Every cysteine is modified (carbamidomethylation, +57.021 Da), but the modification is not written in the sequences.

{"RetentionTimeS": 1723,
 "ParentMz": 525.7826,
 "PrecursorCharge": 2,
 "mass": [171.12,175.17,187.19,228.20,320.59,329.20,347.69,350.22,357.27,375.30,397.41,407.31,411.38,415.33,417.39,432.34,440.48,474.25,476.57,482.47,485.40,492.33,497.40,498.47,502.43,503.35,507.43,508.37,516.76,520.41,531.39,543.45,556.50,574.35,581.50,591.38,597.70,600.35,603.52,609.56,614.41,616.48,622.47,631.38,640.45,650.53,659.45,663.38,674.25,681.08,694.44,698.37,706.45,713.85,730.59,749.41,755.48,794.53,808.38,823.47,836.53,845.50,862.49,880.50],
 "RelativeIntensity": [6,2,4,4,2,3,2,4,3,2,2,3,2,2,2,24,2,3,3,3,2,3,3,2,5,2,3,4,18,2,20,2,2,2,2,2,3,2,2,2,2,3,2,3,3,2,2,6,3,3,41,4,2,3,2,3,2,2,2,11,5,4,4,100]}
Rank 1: GIGEYVGTVR
Est. probability: 0.99
Other candidates: none in contention
Mods: none
Chemical formula: C46H75N13O15
Theoretical neutral mass: 1049.5506 Da
Precursor error: +0.1 ppm
Matched intensity: 65%
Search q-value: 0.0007
Annotation: 175.17: y1; 375.30: y3; 432.34: y4; 531.39: y5; 694.44: y6; 823.47: y7; 880.50: y8; 171.12: b2; 228.20: b3; 520.41: b5; 862.49: y8-H2O; 329.20: a4; 492.33: a5; 749.41: a8; 516.76: p-H2O^2

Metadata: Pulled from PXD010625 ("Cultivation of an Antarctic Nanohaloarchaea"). Recorded for this sample: run type: fraction series; organism: Candidatus Nanohaloarchaeum antarcticus with Halorubrum lacusprofundi (enrichment co-culture); material: cells (whole cell protein extract); extract: SDS-PAGE gel slice, in-gel trypsin digest; fraction: gel slice below 52 kDa. Digested with trypsin. Recorded on Orbitrap Fusion Lumos. Fragment tolerance: 0.5 m/z.